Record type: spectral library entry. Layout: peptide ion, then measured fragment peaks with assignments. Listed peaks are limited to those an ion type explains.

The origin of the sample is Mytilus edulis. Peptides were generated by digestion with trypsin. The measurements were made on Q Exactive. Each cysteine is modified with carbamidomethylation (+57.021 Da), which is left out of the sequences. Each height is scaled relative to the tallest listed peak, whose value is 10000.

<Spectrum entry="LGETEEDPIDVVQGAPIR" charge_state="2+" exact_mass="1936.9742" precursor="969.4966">
<mz>171.112 175.119 183.150 187.071 203.102 211.146 213.086 231.097 288.119 300.155 326.172 385.253 401.203 512.238 513.311 641.372 740.441 839.506 954.535 1164.670 1279.691 1408.733</mz>
<ab>237 456 363 267 390 373 430 786 368 350 553 1526 459 463 819 1477 1746 2365 1946 10000 2527 1910</ab>
<ann>"b2" "y1" "internal PI-CO" "internal GE" "internal ET-CO" "internal PI" "internal DP" "internal ET" "internal GET" "b3" "internal DPI" "y3" "b4" "b5-H2O" "y5" "y6" "y7" "y8" "y9" "y11" "y12" "y13"</ann>
</Spectrum>
Confidence: 99%

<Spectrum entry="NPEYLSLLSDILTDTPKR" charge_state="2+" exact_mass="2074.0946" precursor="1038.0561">
<mz>175.118 195.075 199.107 201.123 212.102 215.138 226.155 227.101 323.135 324.118 341.145 383.237 390.165 400.265 476.213 487.181 501.313 503.246 504.206 589.296 600.269 616.336 617.287 686.313 704.320 830.469 943.561 1029.550 1058.573 1059.585 1145.615 1258.693 1259.700 1371.790 1458.811 1734.952</mz>
<ab>2849 3308 415 416 5469 543 488 2369 807 2964 5352 550 2590 2242 910 3042 7764 569 3557 1076 1001 674 789 2766 895 2126 4670 646 2297 2578 9570 6387 8940 4490 10000 2944</ab>
<ann>"y1" "b2-NH3" "internal TP" "internal LS" "b2" "internal LT" "internal PK" "internal PE" "b3-H2O" "b3-NH3" "b3" "y3-NH3" "internal PEY" "y3" "a4" "b4-NH3" "y4" "internal PEYL" "b4" "a5" "b5-NH3" "y5" "b5" "b6-H2O" "b6" "y7" "y8" "precursor-NH3++" "y9" "y9 iso1" "y10" "y11" "y11 iso1" "y12" "y13" "y15"</ann>
</Spectrum>
Confidence: 99%

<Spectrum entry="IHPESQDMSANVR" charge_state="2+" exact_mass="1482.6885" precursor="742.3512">
<mz>110.071 175.118 199.107 223.155 227.102 235.119 251.149 388.227 546.296 608.273 617.278 676.799 677.337 685.808 792.356 920.424 1007.455 1118.475 1136.488 1215.521 1216.518 1233.548</mz>
<ab>2544 638 568 1293 485 229 4170 111 371 177 765 739 1483 355 492 524 1655 141 716 212 575 10000</ab>
<ann>"imm H" "y1" "internal PE-CO" "a2" "internal PE" "internal HP" "b2" "y3" "y5" "y11-H2O++" "y11++" "y12-H2O++" "y6" "y12++" "y7" "y8" "y9" "y10-H2O" "y10" "y11-H2O" "y11-NH3" "y11"</ann>
</Spectrum>
Confidence: 99%

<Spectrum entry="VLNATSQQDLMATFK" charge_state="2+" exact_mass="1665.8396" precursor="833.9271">
<mz>120.080 129.102 130.086 147.112 185.164 213.159 294.180 327.200 466.265 597.305 710.386 825.409 953.471 1064.502 1081.528 1168.573 1269.603 1340.663 1492.740 1520.752</mz>
<ab>3476 5159 3329 5870 3217 2462 1399 1415 1341 1319 2526 1041 3080 10000 929 4352 3374 1128 2768 2548</ab>
<ann>"imm F" "y1-H2O" "y1-NH3" "y1" "a2" "b2" "y2" "b3" "y4" "y5" "y6" "y7" "y8" "y9-NH3" "y9" "y10" "y11" "y12" "a14" "b14"</ann>
</Spectrum>
Confidence: 99%